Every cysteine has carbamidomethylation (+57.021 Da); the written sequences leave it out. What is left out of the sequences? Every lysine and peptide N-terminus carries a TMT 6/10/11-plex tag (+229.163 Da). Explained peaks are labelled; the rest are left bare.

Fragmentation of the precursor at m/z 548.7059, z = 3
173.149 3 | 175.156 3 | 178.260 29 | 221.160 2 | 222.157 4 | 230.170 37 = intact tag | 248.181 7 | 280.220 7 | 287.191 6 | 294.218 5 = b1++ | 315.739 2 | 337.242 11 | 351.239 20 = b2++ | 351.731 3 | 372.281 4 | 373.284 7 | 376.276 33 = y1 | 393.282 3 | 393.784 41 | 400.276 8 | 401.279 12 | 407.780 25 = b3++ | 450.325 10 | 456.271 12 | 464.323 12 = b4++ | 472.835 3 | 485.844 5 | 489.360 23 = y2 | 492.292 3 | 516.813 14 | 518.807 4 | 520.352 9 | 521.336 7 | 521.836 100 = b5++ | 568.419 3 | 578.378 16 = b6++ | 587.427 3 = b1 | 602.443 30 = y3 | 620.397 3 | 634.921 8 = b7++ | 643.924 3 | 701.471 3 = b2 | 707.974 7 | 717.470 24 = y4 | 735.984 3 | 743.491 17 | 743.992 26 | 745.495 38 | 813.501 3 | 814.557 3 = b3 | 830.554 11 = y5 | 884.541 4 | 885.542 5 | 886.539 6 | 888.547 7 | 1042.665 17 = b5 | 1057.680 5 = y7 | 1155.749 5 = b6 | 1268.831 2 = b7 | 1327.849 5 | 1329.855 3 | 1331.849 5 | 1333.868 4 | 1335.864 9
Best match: KNLLDILK - firm, 99%
Mods: only the fixed ones; Precursor error: +0.3 ppm; Matched intensity: 51%; Bonds covered: 7 of 7; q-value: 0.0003; Measured neutral mass: 1643.096 Da

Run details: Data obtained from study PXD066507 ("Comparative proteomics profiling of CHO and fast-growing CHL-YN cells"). Sample: Cricetulus griseus. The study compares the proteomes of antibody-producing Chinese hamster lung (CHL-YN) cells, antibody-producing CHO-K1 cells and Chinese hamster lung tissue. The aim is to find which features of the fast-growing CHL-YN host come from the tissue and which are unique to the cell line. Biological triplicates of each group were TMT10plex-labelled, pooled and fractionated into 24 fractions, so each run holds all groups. The sample: tmt channels: CHO-K1-IgG cells, CHL-YN-IgG cells, lung tissue (triplicates); fraction: 23. Protein cleavage by trypsin. MS2 spectra: HCD, acquired on Orbitrap Fusion Lumos.